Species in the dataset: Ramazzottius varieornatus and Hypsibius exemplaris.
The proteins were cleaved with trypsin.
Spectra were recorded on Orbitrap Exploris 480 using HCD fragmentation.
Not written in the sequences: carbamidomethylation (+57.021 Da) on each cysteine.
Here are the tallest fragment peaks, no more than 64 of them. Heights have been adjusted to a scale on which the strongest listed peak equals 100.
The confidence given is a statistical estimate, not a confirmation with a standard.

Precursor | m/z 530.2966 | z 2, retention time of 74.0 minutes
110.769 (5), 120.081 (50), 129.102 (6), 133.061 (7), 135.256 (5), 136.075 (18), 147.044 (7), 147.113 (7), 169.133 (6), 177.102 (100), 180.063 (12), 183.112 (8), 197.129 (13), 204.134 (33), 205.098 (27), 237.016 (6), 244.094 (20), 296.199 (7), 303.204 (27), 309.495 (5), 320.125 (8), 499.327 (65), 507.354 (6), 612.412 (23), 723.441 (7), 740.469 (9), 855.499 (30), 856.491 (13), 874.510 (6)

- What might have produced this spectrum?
  GFDQLPVVGK
Chance of being right: 0.99

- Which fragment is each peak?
  * 177.102 = a2
* 499.327 = y5
* 120.081 = immonium F
* 204.134 = y2
* 855.499 = y8
* 303.204 = y3
* 205.098 = b2
* 612.412 = y6
* 244.094 = internal DQ
* 197.129 = internal PV
* 740.469 = y7
* 320.125 = b3
* 296.199 = internal PVV
* 147.113 = y1
* 723.441 = y7-17
* 169.133 = internal PV-28
* 129.102 = y1-18

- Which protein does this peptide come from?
  Cystathionine beta-synthase (RvY_14508-1, A0A1D1VTI7, Ramazzottius varieornatus), residues 468 to 477.

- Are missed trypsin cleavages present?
  Missed sites: 0.

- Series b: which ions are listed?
  b2 and b3.